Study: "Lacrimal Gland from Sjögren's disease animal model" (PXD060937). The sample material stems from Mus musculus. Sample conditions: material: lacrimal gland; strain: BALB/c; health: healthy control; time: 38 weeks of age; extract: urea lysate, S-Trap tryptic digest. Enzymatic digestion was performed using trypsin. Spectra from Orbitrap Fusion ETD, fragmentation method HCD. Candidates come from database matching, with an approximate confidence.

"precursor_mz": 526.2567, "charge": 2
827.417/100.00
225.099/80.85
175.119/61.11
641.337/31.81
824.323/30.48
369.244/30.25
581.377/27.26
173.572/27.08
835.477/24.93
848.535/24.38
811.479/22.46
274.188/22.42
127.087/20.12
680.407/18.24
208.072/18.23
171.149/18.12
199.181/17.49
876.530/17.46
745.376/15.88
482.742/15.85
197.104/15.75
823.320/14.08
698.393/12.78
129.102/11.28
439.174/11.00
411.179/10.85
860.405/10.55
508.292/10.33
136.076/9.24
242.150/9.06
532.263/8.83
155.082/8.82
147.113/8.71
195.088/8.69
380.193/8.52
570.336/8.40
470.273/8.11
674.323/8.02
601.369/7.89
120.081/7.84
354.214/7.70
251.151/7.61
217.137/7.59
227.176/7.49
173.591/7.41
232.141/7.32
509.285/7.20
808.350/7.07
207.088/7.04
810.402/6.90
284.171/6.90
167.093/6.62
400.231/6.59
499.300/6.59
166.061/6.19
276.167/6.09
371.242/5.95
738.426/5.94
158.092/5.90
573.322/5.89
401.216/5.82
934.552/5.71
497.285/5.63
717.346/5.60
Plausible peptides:
1. SHWDHITR	0.99
PTMs: none | Elemental formula: C46H66N16O13 | Calculated monoisotopic mass: 1050.4995 Da | Cleavages seen: 5 of 7 | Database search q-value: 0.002 | Residues the ladder does not order: D4-I6
Ions assigned:
158.092  y(1)-NH3
175.119  y(1)
197.104  a(2)
207.088  b(2)-H2O
225.099  b(2)
276.167  y(2)
371.242  y(3)-H2O
411.179  b(3)
439.174  int HWD
482.742  y(7)(2+)
509.285  y(4)-NH3
641.337  y(5)
827.417  y(6)